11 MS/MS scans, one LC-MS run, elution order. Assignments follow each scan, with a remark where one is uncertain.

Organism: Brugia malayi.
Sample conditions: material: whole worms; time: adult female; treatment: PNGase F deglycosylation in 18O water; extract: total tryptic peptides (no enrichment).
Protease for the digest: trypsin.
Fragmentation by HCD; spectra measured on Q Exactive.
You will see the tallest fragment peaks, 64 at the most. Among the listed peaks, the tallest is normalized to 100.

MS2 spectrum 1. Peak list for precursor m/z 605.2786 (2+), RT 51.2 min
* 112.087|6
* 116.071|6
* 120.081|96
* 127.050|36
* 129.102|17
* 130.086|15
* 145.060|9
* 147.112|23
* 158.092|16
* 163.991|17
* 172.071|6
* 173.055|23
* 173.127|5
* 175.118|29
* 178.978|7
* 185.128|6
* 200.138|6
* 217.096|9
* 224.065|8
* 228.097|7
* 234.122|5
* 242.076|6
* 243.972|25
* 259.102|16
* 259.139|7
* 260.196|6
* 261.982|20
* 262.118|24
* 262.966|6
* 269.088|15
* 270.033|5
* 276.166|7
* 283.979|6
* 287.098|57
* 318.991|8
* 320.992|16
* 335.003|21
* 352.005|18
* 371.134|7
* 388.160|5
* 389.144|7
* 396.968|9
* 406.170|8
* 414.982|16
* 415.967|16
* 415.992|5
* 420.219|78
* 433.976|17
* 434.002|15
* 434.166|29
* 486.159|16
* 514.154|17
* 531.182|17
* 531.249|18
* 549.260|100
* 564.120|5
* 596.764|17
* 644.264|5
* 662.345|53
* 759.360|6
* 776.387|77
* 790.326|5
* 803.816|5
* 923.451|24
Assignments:
112.087: R-NH3 immonium
120.081: F immonium
145.060: a2
158.092: y1-NH3
172.071: internal-GN
173.055: b2
175.118: y1
234.122: internal-NF-CO
259.102: a3
259.139: y2-NH3
262.118: internal-NF
269.088: b3-H2O
276.166: y2
287.098: b3
406.170: a4
420.219: y4
434.166: b4
531.182: b5-NH3
531.249: y5-H2O
549.260: y5
596.764: prec-NH3²⁺
644.264: b6-NH3
662.345: y6
759.360: y7-NH3
776.387: y7
923.451: y8
Top candidate: N(deam)GNFNLEGSTR
Confidence: 0.95
Also possible: n/a
Precursor error: +0.4 ppm

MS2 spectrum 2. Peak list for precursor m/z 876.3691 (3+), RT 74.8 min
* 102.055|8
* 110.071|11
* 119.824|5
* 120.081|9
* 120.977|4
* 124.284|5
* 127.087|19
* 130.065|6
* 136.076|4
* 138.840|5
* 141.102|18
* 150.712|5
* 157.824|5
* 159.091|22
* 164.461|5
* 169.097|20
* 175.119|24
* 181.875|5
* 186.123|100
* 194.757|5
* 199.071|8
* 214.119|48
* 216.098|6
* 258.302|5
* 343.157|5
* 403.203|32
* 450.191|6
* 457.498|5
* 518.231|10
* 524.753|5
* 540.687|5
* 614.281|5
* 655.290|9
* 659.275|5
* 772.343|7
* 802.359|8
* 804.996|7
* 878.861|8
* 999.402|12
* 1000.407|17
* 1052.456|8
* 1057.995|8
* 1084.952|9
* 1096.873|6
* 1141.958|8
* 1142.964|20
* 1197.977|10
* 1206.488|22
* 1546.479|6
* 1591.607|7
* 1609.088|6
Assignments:
102.055: E immonium
110.071: H immonium
120.081: F immonium
136.076: Y immonium
159.091: W immonium
175.119: y1
186.123: a2
214.119: b2
343.157: b3
403.203: y3
518.231: y4
655.290: y5
802.359: y6
999.402: y16²⁺
1052.456: y8
1141.958: y19²⁺
1197.977: y20-NH3²⁺
1206.488: y20²⁺
Top candidate: NVEDGLN(deam)EWDGTQNSYFHDNNR at M+2
Confidence: 0.40
Also possible: NVEDGLNEWDGTQN(deam)SYFHDNNR at M+2 (0.40); NVEDGLNEWDGTQ(deam)NSYFHDNNR at M+2 (0.10)

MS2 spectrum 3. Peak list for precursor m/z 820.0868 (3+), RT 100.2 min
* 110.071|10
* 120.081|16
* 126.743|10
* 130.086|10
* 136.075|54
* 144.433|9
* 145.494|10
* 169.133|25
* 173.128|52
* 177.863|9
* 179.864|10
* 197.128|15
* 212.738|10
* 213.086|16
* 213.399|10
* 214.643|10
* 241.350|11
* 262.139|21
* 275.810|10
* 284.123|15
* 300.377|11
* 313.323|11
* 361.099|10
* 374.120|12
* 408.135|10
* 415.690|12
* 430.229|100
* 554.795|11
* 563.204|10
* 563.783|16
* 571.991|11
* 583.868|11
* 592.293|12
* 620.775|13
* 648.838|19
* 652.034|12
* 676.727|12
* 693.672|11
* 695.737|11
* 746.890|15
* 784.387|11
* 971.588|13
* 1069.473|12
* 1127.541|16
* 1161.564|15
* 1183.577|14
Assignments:
130.086: y1-NH3
136.075: Y immonium
169.133: internal-PV-CO
173.128: a2
197.128: internal-PV
213.086: internal-PD
262.139: y2
284.123: internal-PAD
374.120: internal-DEE
430.229: y4
563.783: y10²⁺
592.293: y11²⁺
648.838: y12²⁺
746.890: y14²⁺
784.387: b8-H2O
1161.564: b11
1183.577: y11
Top candidate: SLSTDQGIYPVIGPDEELLPADK at M+1
Confidence: 0.90
Also possible: n/a

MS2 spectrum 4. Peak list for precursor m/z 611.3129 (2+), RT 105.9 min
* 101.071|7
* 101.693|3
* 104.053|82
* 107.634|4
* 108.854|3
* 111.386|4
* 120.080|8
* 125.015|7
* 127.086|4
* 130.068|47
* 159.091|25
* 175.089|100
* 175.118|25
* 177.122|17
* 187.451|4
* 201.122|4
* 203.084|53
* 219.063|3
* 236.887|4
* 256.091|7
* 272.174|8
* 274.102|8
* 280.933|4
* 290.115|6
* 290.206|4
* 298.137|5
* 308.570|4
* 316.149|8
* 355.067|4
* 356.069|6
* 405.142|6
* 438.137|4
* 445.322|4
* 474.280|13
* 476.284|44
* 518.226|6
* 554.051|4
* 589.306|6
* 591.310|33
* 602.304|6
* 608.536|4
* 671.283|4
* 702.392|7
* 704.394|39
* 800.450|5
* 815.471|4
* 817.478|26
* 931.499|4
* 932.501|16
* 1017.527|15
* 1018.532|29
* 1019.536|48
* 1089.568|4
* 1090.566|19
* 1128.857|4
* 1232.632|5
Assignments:
104.053: M immonium
159.091: W immonium
175.089: a2
175.118: y1
203.084: b2
256.091: internal-ASD-H2O
274.102: internal-ASD
290.115: b3
298.137: internal-SDL-H2O
316.149: internal-SDL
405.142: b4
474.280: y3
518.226: b5
589.306: y4
702.392: y5
815.471: y6
1017.527: y8
1018.532: y8 13C
1019.536: y8 13C2
Top candidate: MASDLLDWIR at M+2
Confidence: 0.99
Also possible: n/a

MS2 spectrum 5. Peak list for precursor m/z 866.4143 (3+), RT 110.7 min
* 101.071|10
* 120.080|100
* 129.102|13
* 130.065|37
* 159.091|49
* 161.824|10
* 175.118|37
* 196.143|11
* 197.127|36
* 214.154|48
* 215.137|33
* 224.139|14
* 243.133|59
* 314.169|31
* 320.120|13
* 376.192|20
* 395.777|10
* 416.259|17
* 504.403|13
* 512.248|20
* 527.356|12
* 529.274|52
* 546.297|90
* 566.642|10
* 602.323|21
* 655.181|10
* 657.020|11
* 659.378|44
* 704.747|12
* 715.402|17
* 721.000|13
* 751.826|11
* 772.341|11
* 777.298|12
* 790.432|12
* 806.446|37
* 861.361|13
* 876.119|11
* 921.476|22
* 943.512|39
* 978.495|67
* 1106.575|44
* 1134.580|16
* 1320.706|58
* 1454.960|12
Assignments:
101.071: a1
120.080: F immonium
159.091: W immonium
175.118: y1
214.154: a2
224.139: b2-H2O
320.120: internal-GDF
376.192: y3
512.248: b4-NH3
529.274: b4
546.297: y5
659.378: y6
806.446: y7
921.476: y8
978.495: y9
1134.580: y11
Top candidate: QIWTPSFQDSDASGVGDFIGLSNR
Confidence: 0.90
Also possible: n/a
Precursor error: +0.6 ppm

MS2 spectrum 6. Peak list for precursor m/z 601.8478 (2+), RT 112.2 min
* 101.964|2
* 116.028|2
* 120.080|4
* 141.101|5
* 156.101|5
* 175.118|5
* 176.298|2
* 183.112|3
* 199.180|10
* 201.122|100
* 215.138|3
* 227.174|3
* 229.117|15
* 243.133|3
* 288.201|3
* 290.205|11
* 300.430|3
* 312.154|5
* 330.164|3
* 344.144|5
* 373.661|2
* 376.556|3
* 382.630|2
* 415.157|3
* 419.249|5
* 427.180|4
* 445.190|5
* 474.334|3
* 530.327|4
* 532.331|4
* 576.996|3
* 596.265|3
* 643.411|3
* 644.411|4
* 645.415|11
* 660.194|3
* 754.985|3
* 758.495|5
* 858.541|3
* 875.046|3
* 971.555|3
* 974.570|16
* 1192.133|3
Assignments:
175.118: y1
199.180: internal-LL-CO
201.122: a2
215.138: internal-TL
227.174: internal-LL
229.117: b2
243.133: internal-LE
288.201: y2
312.154: internal-IDT-H2O
330.164: internal-IDT
344.144: b3
427.180: b4-H2O
445.190: b4
530.327: y4
643.411: y5
644.411: y5 13C
645.415: y5 13C2
Top candidate: DIDTLLLEIR at M+2
Confidence: 0.99
Also possible: n/a

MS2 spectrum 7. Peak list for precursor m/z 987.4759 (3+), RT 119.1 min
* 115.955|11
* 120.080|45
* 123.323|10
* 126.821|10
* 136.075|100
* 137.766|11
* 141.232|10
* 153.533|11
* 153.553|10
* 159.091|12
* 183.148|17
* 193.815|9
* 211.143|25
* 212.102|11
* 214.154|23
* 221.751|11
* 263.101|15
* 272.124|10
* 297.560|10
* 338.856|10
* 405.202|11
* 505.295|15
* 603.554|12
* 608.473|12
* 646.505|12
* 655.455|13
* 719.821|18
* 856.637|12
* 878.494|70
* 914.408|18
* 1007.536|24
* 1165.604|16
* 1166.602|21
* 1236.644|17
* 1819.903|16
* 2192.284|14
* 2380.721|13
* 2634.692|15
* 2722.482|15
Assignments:
120.080: F immonium
136.075: Y immonium
183.148: internal-PL-CO
211.143: internal-PL
214.154: a2
263.101: internal-FD
272.124: internal-DVG
505.295: y5
878.494: y8
914.408: b8
1007.536: y9
1165.604: y11
1166.602: y11 13C
1236.644: y12
Top candidate: QIIEEADDYFDVGDLASAEPLYSSAIK at M+1
Confidence: 0.60
Also possible: something else (0.40)

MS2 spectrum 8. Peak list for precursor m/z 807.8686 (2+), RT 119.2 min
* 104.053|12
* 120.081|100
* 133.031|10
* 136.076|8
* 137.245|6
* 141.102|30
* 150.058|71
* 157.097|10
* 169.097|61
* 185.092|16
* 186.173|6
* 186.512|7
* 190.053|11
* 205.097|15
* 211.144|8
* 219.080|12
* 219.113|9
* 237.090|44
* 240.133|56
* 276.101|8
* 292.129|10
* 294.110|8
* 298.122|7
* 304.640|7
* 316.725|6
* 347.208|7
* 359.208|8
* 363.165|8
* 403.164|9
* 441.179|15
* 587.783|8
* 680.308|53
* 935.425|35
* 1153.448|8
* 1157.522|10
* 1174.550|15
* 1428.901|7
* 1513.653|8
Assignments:
104.053: M immonium
120.081: F immonium
141.102: internal-PA-CO
150.058: y1
157.097: a2
169.097: internal-PA
185.092: b2
205.097: internal-FG
211.144: internal-LP
219.080: y2-H2O
219.113: internal-AF
237.090: y2
240.133: internal-PAA
276.101: y3-H2O
292.129: internal-FGS
294.110: y3
363.165: internal-SAFG
403.164: b4
441.179: y4
680.308: y7
935.425: b10
1174.550: b13
Top candidate: SPSMSAFGGLPAAFGSM
Confidence: 0.90
Also possible: n/a
Precursor error: +0.5 ppm

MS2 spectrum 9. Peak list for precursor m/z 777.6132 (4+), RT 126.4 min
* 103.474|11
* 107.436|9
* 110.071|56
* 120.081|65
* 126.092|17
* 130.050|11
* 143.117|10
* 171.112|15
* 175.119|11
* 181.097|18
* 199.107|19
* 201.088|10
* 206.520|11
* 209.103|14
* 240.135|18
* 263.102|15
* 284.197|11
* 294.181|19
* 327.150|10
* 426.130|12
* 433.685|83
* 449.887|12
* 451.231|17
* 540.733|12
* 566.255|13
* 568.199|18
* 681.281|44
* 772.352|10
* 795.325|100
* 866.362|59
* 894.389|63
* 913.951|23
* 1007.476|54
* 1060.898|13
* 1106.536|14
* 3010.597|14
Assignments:
110.071: H immonium
120.081: F immonium
143.117: internal-AV-CO
171.112: internal-AV
175.119: y1
181.097: internal-PT-H2O
199.107: internal-PT
201.088: internal-AE
209.103: b2
263.102: internal-FD
433.685: b8²⁺
451.231: y3
540.733: b10²⁺
566.255: y4
568.199: b5
681.281: b6
795.325: b7
866.362: b8
894.389: y7
913.951: y15²⁺
1007.476: y8
1106.536: y9
Top candidate: HAEDDLNAVDAEPTLFDFVIVNDDFER at M+1
Confidence: 0.99
Also possible: n/a

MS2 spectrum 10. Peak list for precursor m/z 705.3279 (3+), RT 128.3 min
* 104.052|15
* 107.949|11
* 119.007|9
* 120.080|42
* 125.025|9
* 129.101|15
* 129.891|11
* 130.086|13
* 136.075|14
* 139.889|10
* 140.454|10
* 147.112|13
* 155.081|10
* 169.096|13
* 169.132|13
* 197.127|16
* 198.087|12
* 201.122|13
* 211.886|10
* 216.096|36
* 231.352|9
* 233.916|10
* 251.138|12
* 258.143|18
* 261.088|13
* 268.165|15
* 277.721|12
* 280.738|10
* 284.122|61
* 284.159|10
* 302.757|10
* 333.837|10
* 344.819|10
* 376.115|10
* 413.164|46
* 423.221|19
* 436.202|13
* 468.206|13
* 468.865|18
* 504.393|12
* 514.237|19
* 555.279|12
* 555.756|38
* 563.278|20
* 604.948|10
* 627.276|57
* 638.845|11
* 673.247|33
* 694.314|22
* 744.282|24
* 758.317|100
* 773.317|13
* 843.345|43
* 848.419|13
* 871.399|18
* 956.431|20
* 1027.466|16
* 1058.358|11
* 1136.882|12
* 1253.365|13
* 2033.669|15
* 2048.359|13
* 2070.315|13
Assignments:
104.052: M immonium
120.080: F immonium
129.101: y1-H2O
130.086: y1-NH3
147.112: y1
169.132: a2
197.127: b2
258.143: y2-H2O
268.165: b3
284.122: internal-PAD
376.115: internal-DEM
413.164: internal-PADE
423.221: y3
436.202: y7²⁺
563.278: y5-CH4SO
627.276: y5
673.247: internal-PADEME
694.314: y6-CH4SO
758.317: y6
843.345: b8
871.399: y7
956.431: b9
1027.466: b10
Top candidate: VPADEMEALATNLMGM(ox)FEK at M+1
Confidence: 0.98
Also possible: n/a

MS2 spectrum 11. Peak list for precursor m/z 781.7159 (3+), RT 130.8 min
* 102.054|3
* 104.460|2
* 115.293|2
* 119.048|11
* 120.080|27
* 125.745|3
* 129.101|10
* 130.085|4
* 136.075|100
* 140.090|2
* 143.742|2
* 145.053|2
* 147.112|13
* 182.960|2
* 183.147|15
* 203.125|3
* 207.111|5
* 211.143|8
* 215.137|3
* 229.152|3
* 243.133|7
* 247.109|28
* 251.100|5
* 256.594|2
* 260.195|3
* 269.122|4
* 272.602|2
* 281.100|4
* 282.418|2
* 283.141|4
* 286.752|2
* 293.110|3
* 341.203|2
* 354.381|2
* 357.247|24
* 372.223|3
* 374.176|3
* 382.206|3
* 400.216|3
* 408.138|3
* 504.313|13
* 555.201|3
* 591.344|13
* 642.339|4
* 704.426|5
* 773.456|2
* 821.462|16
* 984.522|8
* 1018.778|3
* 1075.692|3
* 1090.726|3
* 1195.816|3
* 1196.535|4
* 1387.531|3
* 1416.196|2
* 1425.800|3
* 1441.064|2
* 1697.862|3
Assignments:
102.054: E immonium
120.080: F immonium
129.101: y1-H2O
130.085: y1-NH3
136.075: Y immonium
147.112: y1
183.147: internal-PL-CO
211.143: internal-PL
215.137: internal-LE-CO
243.133: internal-LE
260.195: y2
293.110: internal-YE
357.247: y3
372.223: a5
382.206: b5-H2O
400.216: b5
408.138: internal-YED
504.313: y4
555.201: internal-FYED
591.344: y5
642.339: b7
704.426: y6
1196.535: b11
Top candidate: AGISALEFYEDYYN(deam)ISFPLK at M+2
Confidence: 0.90
Also possible: n/a